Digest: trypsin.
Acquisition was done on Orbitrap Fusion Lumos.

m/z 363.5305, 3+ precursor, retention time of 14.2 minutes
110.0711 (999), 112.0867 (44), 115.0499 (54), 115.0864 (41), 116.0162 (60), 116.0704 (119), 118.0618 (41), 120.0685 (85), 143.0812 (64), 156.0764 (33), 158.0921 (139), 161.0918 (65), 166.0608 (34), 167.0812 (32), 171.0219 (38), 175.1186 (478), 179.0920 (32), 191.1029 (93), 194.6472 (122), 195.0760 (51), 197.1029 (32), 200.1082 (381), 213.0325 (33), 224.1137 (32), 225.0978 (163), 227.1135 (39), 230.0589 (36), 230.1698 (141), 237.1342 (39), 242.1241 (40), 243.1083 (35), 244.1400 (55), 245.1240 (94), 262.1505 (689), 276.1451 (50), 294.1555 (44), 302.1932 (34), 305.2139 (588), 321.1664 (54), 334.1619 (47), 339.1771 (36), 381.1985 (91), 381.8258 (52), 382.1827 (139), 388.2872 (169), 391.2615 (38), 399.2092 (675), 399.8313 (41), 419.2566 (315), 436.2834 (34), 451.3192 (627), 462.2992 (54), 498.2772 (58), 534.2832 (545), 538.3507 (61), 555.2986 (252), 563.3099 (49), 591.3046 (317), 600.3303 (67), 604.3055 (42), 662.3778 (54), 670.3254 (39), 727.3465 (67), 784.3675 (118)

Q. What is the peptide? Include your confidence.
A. (tmtpro)-GGDGVHSR
Certainty: very strong, 99%
Not ruled out: -

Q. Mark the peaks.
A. H immonium = 110.0711, R-NH3 immonium = 112.0867, y(1)-NH3 = 158.0921, y(1) = 175.1186, y(3)-H2O++ = 191.1029, int(HS-CO) = 197.1029, y(3)++ = 200.1082, y(6)+++ = 224.1137, int(HS) = 225.0978, int(VH) = 237.1342, y(2)-H2O = 244.1400, y(2)-NH3 = 245.1240, y(2) = 262.1505, int(GVH) = 294.1555, whole tag = 305.2139, y(3)-H2O = 381.1985, y(3)-NH3 = 382.1827, a(2) = 391.2615, y(3) = 399.2092, b(2) = 419.2566, y(4) = 498.2772, b(3) = 534.2832, y(5) = 555.2986, a(4) = 563.3099, b(4) = 591.3046, y(6) = 670.3254, y(7) = 727.3465